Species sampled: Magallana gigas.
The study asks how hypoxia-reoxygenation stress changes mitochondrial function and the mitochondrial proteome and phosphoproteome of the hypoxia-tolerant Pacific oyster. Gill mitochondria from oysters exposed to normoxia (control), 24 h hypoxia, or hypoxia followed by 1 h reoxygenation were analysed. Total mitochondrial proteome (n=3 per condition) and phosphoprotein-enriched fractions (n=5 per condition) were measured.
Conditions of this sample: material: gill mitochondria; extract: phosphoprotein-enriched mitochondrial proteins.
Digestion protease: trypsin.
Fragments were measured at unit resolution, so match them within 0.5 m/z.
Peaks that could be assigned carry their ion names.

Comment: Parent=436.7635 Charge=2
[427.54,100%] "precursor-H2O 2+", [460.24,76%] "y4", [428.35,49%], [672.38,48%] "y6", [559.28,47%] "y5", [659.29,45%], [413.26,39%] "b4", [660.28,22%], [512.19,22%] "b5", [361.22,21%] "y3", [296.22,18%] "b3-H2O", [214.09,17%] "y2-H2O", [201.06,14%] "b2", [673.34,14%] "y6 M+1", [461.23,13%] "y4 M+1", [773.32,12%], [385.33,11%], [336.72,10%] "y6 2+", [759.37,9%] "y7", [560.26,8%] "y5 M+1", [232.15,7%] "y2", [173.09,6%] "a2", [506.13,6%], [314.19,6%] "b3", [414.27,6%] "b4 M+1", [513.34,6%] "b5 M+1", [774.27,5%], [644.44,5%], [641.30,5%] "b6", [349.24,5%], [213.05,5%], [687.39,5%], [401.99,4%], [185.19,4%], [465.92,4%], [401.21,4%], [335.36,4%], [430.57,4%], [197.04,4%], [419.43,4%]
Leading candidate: LSLVVEGR, probability 0.99
Precursor mass error: -0.3 ppm
Share of listed intensity explained: 71%
Precursor neutral mass: 871.512 Da